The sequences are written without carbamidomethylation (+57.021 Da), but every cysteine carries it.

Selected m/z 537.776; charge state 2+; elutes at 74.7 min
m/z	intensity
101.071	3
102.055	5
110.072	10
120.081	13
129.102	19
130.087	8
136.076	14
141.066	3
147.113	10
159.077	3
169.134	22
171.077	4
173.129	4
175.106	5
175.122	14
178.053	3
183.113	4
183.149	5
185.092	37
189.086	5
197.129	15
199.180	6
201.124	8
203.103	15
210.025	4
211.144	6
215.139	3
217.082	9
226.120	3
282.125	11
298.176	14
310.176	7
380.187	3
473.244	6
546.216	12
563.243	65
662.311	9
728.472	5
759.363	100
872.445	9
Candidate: TTLPVPMCR (99%)
Modified residues: only the fixed ones | Chemical formula: C45H79N13O13S2 | Calculated monoisotopic mass: 1073.5362 Da | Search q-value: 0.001 | Observed mass: 1073.537 Da | Residues the ladder does not order: P6-C8
Assigned peaks:
175.122	y1 +R
563.243	y4 +PMC
282.125	y4++
662.311	y5 +V
759.363	y6 +P
380.187	y6++
872.445	y7 +L
203.103	b2 +TT
546.216	y4-NH3
185.092	b2-H2O
298.176	b3-H2O
175.106	a2
169.134	int(PV-CO)
183.149	int(LP-CO)
197.129	int(PV)
211.144	int(LP)
215.139	int(TL)

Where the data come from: The sample was sourced from Dreissena rostriformis bugensis. The protease here was trypsin. The instrument in this experiment was Q Exactive HF-X.